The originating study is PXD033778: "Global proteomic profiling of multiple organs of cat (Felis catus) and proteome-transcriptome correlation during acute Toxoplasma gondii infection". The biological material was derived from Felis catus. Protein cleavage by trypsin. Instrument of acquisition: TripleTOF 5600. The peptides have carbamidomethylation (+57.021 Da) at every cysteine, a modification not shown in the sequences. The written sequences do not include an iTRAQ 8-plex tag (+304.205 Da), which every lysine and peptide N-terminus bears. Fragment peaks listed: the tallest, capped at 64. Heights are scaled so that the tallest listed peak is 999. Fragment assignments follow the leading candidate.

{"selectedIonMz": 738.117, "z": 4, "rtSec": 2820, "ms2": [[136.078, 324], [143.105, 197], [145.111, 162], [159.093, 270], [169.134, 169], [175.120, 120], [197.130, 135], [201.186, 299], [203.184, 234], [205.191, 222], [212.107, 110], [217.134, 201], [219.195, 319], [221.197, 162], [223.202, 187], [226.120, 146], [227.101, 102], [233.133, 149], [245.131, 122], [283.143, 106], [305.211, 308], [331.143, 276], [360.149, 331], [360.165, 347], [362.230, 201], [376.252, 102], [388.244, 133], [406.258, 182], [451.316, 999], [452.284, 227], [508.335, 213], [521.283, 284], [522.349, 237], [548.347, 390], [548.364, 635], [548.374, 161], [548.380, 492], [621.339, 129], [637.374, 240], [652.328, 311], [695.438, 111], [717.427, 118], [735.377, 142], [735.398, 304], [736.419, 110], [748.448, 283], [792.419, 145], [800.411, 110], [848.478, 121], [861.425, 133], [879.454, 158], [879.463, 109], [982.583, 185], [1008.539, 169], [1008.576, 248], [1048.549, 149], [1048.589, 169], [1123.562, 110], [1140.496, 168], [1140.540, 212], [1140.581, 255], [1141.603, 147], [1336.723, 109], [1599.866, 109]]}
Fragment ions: 451.316 -> y1 +K, 548.374 -> y2 +P, 695.438 -> y3 +F, 406.258 -> b1 +T, 621.339 -> b3 +SQ, 792.419 -> b5 +GN, 879.454 -> b6 +S, 1140.540 -> b8 +FN, 861.425 -> b6-H2O, 159.093 -> imm W, 305.211 -> cleaved tag
Best hit: TSQGNSFNPVWDEEPFDFPK (prob. 90%)
Elemental formula: C121[13C]14H193N31[15N]2O41
Matched intensity: 20%
Backbone bonds with an ion: 8 of 19
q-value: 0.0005
Protein match: 1-phosphatidylinositol 4,5-bisphosphate phosphodiesterase (PLCB3, A0ABI8ANY7)